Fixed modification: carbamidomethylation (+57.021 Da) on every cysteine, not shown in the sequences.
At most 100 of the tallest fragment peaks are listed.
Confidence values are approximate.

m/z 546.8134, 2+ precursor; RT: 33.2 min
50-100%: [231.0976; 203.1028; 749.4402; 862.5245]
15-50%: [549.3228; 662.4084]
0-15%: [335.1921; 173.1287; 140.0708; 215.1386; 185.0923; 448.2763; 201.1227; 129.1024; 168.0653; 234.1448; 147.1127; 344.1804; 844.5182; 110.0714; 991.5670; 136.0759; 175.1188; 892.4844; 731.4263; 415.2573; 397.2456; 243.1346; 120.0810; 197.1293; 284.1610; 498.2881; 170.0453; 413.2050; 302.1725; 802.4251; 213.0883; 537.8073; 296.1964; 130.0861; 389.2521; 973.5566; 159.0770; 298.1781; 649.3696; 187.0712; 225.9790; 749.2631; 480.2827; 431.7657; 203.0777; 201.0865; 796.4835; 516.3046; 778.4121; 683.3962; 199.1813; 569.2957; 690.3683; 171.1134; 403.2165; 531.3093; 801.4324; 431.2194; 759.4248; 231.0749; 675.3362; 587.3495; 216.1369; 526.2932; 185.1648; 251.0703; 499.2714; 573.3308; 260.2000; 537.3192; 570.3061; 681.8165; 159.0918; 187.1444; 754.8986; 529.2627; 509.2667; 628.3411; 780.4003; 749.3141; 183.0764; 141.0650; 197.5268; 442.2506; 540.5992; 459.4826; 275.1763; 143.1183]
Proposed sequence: TEISLTLTSK
Estimated probability: 99%
Theoretical neutral mass: 1091.6074 Da; Share of listed intensity explained: 77%; Backbone bonds with an ion: 9 of 9; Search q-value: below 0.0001; Neutral mass: 1091.612 Da; Stretches of unproven order: none
Identified fragments: 147.1127 = y1; 234.1448 = y2; 335.1921 = y3; 448.2763 = y4; 549.3228 = y5; 662.4084 = y6; 749.4402 = y7; 862.5245 = y8; 431.7657 = y8(2+); 991.5670 = y9; 231.0976 = b2; 344.1804 = b3; 129.1024 = y1-H2O; 130.0861 = y1-NH3; 216.1369 = y2-H2O; 531.3093 = y5-H2O; 731.4263 = y7-H2O; 844.5182 = y8-H2O; 973.5566 = y9-H2O; 213.0883 = b2-H2O; 413.2050 = b4-H2O; 203.1028 = a2; 537.8073 = prec-H2O(2+); 173.1287 = int IS-CO; 187.1444 = int LT-CO; 197.1293 = int LT-H2O; 201.1227 = int IS; 215.1386 = int LT; 243.1346 = int EI; 284.1610 = int SLT-H2O; 302.1725 = int SLT; 403.2165 = int TLTS; 415.2573 = int ISLT

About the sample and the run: The sample originates from Scophthalmus maximus. The sample: material: liver lipid droplets; time: 48 hours post-injection; treatment: PBS injection (control). Enzyme used for proteolysis: trypsin. MS/MS on Q Exactive HF, fragmentation by HCD.